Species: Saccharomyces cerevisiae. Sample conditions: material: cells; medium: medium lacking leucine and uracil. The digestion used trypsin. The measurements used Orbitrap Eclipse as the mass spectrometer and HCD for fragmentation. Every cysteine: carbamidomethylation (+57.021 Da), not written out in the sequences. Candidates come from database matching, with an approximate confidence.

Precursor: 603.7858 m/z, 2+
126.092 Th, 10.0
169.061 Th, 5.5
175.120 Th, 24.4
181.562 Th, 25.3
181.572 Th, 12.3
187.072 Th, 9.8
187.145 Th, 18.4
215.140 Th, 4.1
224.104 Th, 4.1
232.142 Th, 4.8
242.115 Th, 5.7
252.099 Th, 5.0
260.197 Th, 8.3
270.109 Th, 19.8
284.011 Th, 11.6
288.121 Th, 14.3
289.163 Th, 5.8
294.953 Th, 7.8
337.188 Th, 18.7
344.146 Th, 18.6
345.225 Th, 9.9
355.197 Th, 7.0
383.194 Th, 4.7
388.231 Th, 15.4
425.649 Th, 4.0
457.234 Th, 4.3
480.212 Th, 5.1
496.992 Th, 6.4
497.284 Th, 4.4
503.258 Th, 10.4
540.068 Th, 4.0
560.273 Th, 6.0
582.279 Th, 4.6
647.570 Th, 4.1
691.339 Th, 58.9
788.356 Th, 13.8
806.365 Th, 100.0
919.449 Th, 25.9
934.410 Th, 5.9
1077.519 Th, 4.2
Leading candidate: EGTLDSTDVNR
P(correct): 99%
Other candidates: none found
Modifications: none
Molecular formula: C47H79N15O22
Share of listed intensity explained: 63%
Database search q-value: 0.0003
Protein: Tyrosine-protein phosphatase MSG5 (MSG5, P38590)
Taxon: Saccharomyces cerevisiae
Residues the ladder does not order: S6-T7
Peak labels: 169.061: b2-H2O, 175.120: y1, 187.072: b2, 187.145: int. TL-CO, 215.140: int. TL, 270.109: b3-H2O, 288.121: b3, 289.163: y2, 383.194: b4-H2O, 388.231: y3, 503.258: y4, 691.339: y6, 788.356: y7-H2O, 806.365: y7, 919.449: y8, 1077.519: y10